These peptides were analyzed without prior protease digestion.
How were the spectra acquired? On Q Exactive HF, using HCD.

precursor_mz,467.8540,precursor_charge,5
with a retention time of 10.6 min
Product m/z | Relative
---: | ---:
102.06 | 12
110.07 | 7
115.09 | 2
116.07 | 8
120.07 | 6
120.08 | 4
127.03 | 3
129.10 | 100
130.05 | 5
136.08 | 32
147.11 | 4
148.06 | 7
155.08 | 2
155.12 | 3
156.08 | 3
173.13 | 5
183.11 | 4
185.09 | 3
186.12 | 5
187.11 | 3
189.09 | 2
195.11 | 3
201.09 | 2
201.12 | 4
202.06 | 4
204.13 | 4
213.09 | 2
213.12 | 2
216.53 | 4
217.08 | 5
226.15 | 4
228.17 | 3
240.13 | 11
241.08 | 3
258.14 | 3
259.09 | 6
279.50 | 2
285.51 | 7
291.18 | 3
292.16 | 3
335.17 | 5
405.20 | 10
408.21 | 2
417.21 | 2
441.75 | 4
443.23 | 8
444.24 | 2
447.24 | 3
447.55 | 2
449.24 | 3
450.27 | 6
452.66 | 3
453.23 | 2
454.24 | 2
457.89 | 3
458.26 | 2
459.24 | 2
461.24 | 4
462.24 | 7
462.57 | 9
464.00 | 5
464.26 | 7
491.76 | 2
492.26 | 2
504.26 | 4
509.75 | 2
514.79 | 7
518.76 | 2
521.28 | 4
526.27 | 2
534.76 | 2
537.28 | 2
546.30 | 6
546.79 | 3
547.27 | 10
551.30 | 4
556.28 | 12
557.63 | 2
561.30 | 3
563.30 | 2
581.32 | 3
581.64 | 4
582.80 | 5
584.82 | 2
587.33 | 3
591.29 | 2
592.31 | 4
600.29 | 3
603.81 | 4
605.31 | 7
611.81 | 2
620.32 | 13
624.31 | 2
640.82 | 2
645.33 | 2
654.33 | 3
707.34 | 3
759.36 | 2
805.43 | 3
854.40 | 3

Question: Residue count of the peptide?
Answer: Residues: 22.

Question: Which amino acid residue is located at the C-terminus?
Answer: E (glutamate).

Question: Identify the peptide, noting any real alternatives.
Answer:
  KKEGGKATVETDTGKTVTVKEE - near certain, 99%

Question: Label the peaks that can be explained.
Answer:
129.10: b2++
102.06: imm. E
405.20: y3
514.79: b10++
605.31: y5
148.06: y1
259.09: y2-H2O
450.27: b9++
546.30: y10++
130.05: y1-H2O
603.81: y11++
441.75: b9-NH3++
504.26: y4
449.24: b13+++
654.33: y12++
805.43: y7
645.33: y12-H2O++
458.26: y8-H2O++

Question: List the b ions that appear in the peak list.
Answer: b2, b9, b10 and b13.

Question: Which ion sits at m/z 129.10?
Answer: m/z 129.10, ion b2++, the first 2 residues (KK), charge 2+.